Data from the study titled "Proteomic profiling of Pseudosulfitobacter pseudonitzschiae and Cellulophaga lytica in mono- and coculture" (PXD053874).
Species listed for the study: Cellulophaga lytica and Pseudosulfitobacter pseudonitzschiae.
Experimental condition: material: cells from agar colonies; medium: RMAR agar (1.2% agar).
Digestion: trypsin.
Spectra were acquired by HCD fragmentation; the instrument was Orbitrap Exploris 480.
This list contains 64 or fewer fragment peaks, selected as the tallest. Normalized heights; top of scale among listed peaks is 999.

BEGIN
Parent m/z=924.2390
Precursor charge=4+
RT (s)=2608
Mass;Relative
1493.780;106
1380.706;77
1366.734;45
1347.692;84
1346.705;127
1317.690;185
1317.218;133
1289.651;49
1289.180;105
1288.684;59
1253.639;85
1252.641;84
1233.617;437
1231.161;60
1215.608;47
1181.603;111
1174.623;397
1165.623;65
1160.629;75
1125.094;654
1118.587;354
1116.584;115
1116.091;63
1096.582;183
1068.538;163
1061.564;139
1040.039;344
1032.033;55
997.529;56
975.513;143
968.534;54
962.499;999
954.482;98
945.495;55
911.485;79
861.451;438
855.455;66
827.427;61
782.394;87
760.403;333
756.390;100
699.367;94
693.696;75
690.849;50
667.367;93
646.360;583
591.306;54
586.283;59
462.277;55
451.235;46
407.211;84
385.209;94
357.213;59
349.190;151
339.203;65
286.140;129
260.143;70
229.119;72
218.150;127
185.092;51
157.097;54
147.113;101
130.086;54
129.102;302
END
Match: MKFFIDTANLAQIKEAQELGVLDGVTTNPSLMAK (confidence 99%)
PTMs: none; Matched intensity: 85%; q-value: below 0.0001; Source protein: Probable transaldolase (tal, F0R9Y7); Residues: 1-34; Neutral mass: 3692.927 Da; Order not shown by the fragments: M1-K2, F4-I5, T7-A8, N9-L10, K14-A16, P29-S30
Ions assigned:
- y9, 962.499
- b20^2, 1125.094
- y6, 646.360
- y8, 861.451
- y12, 1233.617
- b21^2, 1174.623
- y11, 1118.587
- b18^2, 1040.039
- y7, 760.403
- y1-H2O, 129.102
- b19^2, 1096.582
- y3, 349.190
- b17^2, 975.513
- y10, 1061.564
- int(LDG), 286.140
- y13, 1346.705
- y2, 218.150
- b20-NH3^2, 1116.584
- b10, 1181.603
- b13, 1493.780
- b23^2+i, 1289.180
- y1, 147.113
- b8, 954.482
- int(GVLD), 385.209
- b5, 667.367
- b6, 782.394
- b11+i, 1253.639
- b11, 1252.641
- b3, 407.211
- b16^2, 911.485
- b12, 1380.706
- b18^3, 693.696
- int(ID), 229.119
- b2, 260.143
- b21-H2O^2, 1165.623
- b20-H2O^2, 1116.091
- b22^2, 1231.161
- b23^2, 1288.684
- y4, 462.277
- int(GV), 157.097
- b10^2, 591.306
- y1-NH3, 130.086
- int(PS), 185.092
- b12^2, 690.849
- y12-H2O, 1215.608
- b25^2, 1366.734